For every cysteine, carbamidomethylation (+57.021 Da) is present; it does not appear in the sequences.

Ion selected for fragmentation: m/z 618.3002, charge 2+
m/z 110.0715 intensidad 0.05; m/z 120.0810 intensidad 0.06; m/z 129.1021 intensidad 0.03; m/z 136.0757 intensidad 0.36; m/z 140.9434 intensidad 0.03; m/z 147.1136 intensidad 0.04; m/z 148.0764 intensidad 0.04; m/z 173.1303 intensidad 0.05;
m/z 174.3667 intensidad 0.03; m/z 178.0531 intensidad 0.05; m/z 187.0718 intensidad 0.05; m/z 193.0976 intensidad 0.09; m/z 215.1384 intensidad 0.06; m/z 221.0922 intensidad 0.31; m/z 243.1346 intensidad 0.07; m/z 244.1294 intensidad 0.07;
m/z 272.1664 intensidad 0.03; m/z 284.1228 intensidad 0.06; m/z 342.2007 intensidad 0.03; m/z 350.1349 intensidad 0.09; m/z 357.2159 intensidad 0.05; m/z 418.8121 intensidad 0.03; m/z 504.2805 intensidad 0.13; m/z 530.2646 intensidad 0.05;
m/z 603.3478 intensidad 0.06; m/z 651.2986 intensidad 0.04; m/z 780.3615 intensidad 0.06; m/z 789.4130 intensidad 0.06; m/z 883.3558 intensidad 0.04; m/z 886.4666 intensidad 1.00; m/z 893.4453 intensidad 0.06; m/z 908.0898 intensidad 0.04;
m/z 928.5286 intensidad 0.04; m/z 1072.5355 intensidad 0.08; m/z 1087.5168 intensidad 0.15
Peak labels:
147.1136 → y1 +K
244.1294 → y2 +N[Ammonia-loss]
357.2159 → y3 +I
504.2805 → y4 +F
603.3478 → y5 +V
789.4130 → y7 +GE
886.4666 → y8 +P
1072.5355 → y10 +GE
221.0922 → b2 +YG
350.1349 → b3 +E
129.1021 → y1-18
193.0976 → a2
187.0718 → internal GE
284.1228 → internal GEP
530.2646 → internal PGEVF
120.0810 → Imm-F
136.0757 → Imm-Y
Candidate peptides:
1. YGEPGEVFIN[Ammonia-loss]K | 75%
Observed mass: 1234.586 Da

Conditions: In terms of species, the sample is from Homo sapiens. Conditions of this sample: strain: HEK293T; material: cell lysate immunoprecipitate; genotype: overexpression of tagged ZMYND8, ubiquitin and SPOP. Proteins were subjected to digestion with trypsin. Data acquired on LTQ Orbitrap Elite. Processing: isotope clusters collapsed and converted to charge 1; other peaks left as measured.